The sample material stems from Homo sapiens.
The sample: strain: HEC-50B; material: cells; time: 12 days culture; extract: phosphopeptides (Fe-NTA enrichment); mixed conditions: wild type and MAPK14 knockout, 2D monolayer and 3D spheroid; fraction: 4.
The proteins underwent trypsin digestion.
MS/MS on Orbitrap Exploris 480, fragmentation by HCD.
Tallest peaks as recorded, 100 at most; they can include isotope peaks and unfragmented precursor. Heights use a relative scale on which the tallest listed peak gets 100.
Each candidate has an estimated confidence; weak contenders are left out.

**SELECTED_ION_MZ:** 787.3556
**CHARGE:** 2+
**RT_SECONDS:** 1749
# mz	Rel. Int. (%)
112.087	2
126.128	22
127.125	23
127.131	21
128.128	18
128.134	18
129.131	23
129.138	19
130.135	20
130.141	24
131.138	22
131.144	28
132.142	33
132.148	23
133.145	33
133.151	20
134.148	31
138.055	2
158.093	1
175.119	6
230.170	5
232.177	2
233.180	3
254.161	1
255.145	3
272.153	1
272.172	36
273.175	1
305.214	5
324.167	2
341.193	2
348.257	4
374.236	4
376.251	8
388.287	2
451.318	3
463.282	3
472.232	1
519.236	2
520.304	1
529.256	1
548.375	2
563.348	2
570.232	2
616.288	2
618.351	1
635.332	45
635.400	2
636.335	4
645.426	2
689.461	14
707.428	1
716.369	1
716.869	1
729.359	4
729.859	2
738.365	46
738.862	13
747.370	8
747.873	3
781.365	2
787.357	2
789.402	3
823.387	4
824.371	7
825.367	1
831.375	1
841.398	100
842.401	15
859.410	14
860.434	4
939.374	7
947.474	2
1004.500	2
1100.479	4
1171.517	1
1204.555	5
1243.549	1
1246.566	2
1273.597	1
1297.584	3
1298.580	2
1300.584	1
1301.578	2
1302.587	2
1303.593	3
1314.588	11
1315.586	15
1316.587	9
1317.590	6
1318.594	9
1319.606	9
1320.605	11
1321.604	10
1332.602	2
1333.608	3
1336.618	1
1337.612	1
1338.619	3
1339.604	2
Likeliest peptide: (tmtpro)-ASGDPGASGMS(ph)PR (very strong)
Modified residues: a TMTpro tag on the N-terminus and phosphorylation on S11
Formula: C54[13C]7H102N17[15N]2O25PS
Calculated mass: 1572.6928 Da
Share of listed intensity explained: 77%
From protein: Putative RNA-binding protein 15B (RBM15B, Q8NDT2)
Protein positions: 99-111
Species: Homo sapiens
Residues whose order the peaks leave open: P5-G6, M10-S11
Fragment assignments:
  175.119 y1
  272.172 y2
  939.374 y9
  376.251 b1
  463.282 b2
  520.304 b3
  635.332 b4
  789.402 b6
  860.434 b7
  947.474 b8
  1004.500 b9
  158.093 y1-NH3
  254.161 y2-H2O
  255.145 y2-NH3
  341.193 y3-H3PO4
  472.232 y4-H3PO4
  529.256 y5-H3PO4
  616.288 y6-H3PO4
  841.398 y9-H3PO4
  1100.479 y12-H3PO4
  1204.555 b11-H3PO4
  348.257 a1
  738.365 p-H3PO4++
  787.357 p++
  112.087 imm. R-NH3
  305.214 tag ion
  126.128 tag reporter
  127.125 tag reporter
  127.131 tag reporter
  128.128 tag reporter
  128.134 tag reporter
  129.131 tag reporter
  129.138 tag reporter
  130.135 tag reporter
  130.141 tag reporter
  131.138 tag reporter
  131.144 tag reporter
  132.142 tag reporter
  132.148 tag reporter
  133.145 tag reporter
  133.151 tag reporter
  134.148 tag reporter
  273.175 y2 iso1
  636.335 b4 iso1
  738.862 p-H3PO4++ iso1
  842.401 y9-H3PO4 iso1